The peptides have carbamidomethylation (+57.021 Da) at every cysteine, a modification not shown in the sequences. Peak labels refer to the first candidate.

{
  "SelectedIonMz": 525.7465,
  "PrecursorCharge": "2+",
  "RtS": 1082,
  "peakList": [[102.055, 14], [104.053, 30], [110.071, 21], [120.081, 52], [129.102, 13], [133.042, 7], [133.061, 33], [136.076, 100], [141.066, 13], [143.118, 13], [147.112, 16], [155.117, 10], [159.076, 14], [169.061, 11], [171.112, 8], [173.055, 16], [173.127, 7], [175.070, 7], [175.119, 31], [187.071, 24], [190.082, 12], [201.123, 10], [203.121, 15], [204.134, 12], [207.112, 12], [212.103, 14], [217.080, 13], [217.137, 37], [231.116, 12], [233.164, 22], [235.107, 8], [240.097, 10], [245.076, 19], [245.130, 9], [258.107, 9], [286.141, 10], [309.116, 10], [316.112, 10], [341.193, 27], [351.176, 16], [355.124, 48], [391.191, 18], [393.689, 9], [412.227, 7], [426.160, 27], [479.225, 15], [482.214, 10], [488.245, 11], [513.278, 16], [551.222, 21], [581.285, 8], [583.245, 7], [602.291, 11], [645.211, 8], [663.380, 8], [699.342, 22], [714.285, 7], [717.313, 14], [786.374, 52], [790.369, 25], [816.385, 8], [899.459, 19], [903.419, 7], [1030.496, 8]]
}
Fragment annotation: y(1) +R (175.119); y(3) +TD (391.191); y(4) +P (488.245); y(5) +N (602.291); y(6) +D (717.313); y(7) +V (816.385); y(8) +S (903.419); b(2) +FS (235.107); a(2) (207.112); imm. F (120.081)
Best candidate: FSVDNPTDR
Certainty: 95%
Monoisotopic mass: 1049.4778 Da
Explained intensity: 15%
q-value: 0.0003
Specificity: one end was not made by the enzyme
Order taken from the database: T7-D8

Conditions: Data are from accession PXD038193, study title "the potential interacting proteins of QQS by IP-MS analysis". Species sampled: Arabidopsis thaliana. Sample conditions: material: anthers; time: flower stage 12-15; genotype: wild type; extract: anti-FLAG immunoprecipitation. Digested with trypsin. The fragmentation method was HCD, and the measurements were made on LTQ.